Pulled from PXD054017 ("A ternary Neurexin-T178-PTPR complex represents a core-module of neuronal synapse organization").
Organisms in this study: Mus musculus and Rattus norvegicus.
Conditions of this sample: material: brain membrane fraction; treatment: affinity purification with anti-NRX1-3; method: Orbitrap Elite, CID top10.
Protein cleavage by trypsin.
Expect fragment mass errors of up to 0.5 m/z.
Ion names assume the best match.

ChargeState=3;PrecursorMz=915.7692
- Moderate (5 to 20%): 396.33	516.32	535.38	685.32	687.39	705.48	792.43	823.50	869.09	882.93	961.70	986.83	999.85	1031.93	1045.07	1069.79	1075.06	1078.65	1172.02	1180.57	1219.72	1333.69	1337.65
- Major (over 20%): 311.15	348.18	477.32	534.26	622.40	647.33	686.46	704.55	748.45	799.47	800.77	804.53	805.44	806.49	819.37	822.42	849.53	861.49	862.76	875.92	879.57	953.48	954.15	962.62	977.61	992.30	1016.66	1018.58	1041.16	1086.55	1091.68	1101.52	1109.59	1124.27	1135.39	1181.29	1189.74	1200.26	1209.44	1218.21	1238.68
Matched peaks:
b2	311.15
y3	348.18
y4	477.32
b5	622.40
y6	647.33
y7	748.45
y15++	819.37
b7	822.42
b7 M+1	823.50
y8	849.53
y17-H2O++	953.48
y17++	962.62
y9	977.61
b17++	999.85
b18-H2O++	1041.16
b19-H2O++	1069.79
y10	1078.65
b9-H2O	1091.68
b9	1109.59
b20++	1135.39
y22++	1218.21
b10	1238.68
b11	1337.65
Peptide matches: {"YFPDVTVTWEVD[Carbamidomethyl]GTTQTTGIENSK": "65%"}
Measured neutral mass: 2744.286 Da